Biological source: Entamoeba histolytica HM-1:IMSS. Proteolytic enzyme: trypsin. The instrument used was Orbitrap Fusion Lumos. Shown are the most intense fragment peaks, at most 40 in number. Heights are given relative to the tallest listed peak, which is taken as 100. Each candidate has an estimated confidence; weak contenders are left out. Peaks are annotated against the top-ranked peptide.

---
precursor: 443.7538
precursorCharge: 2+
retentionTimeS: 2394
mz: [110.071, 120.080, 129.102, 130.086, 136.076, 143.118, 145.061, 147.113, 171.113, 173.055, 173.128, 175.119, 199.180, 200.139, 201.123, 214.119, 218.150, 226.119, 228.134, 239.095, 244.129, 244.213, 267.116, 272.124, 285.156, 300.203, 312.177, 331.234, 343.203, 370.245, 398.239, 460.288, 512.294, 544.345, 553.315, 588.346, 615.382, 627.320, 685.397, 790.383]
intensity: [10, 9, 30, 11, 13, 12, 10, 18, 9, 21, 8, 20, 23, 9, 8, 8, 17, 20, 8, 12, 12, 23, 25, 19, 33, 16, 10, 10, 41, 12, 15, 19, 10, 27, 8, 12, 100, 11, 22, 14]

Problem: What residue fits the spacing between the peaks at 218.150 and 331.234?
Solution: The spacing of 113.084 matches leucine or isoleucine (L/I), whose residue mass is 113.084.

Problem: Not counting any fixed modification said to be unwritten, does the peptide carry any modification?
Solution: No modifications to list.

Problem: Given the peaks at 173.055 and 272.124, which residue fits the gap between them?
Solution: The residue matching the gap of 99.069 is valine (V), residue mass 99.068.

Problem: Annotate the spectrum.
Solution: 129.102 y1-H2O; 130.086 y1-NH3; 145.061 a2; 147.113 y1; 173.055 b2; 200.139 y2-H2O; 201.123 y2-NH3; 218.150 y2; 228.134 int. GVA; 244.129 a3; 272.124 b3; 285.156 int. AVN; 331.234 y3; 398.239 int. AVNI; 544.345 y5; 615.382 y6

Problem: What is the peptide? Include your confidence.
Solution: DGVAVNIAK (confident)